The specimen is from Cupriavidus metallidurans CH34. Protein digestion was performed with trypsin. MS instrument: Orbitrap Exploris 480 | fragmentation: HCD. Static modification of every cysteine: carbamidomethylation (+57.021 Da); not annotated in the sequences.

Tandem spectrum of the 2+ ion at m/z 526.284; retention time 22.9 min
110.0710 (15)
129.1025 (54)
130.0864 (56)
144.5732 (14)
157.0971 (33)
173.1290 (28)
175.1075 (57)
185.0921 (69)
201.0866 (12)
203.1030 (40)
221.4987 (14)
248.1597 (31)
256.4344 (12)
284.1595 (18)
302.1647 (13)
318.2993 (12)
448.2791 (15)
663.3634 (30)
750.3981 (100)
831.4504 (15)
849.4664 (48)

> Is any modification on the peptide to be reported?
No modifications to list.

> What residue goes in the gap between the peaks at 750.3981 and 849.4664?
Difference 99.0683, in line with valine (V) (residue mass 99.0684).

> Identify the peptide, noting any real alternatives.
TTVSGGTSITK
Assignment confidence: 99%
Alternative assignments: none

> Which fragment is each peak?
  129.1025 y1-H2O+
  130.0864 y1-NH3+
  175.1075 a2+
  185.0921 b2-H2O+
  203.1030 b2+
  248.1597 y2+
  284.1595 b3-H2O+
  448.2791 y4+
  663.3634 y7+
  750.3981 y8+
  831.4504 y9-H2O+
  849.4664 y9+

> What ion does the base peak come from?
mz=750.3981; ion=y8+; description=the last 8 residues (SGGTSITK), charge 1+

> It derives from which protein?
UDP-3-O-acylglucosamine N-acyltransferase (lpxD, Q1LNE8), residues 296 to 306.